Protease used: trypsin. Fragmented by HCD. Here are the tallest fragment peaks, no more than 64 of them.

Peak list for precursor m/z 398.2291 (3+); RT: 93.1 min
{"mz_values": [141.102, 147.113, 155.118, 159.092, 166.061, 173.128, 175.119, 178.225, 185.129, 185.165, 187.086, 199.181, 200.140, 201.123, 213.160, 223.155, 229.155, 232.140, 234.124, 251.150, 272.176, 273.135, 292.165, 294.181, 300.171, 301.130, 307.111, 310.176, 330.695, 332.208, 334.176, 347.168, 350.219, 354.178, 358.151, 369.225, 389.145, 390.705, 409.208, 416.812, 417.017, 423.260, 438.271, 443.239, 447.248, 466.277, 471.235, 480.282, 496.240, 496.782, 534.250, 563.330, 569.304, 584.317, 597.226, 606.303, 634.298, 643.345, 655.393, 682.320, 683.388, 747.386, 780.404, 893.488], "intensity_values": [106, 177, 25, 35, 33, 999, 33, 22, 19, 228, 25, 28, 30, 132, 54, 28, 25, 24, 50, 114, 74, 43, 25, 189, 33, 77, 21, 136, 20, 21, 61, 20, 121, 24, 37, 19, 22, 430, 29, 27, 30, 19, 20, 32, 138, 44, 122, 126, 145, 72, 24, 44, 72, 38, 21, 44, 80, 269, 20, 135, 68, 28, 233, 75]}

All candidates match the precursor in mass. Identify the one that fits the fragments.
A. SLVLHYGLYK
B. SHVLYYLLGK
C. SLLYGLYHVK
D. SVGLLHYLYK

Best fit: A
Matched b and y ions: 11 for A, 1 for B, 3 for C and 3 for D.

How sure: 0.99
Marked peaks: a2+ at 173.128 | y6++ at 390.705 | y5+ at 643.345 | y6+ at 780.404 | int(LV-CO) at 185.165 | y1+ at 147.113 | y7++ at 447.248 | y2+ at 310.176 | b2+ at 201.123 | y4+ at 480.282 | int(LHYG) at 471.235 | int(VLH) at 350.219 | int(LH) at 251.150 | int(HY) at 301.130 | y7+ at 893.488 | y8++ at 496.782 | int(YGL) at 334.176 | int(LV) at 213.160 | int(HY-CO) at 273.135 | int(HYG) at 358.151 | int(LH-CO) at 223.155 | y2-H2O+ at 292.165 | y3+ at 423.260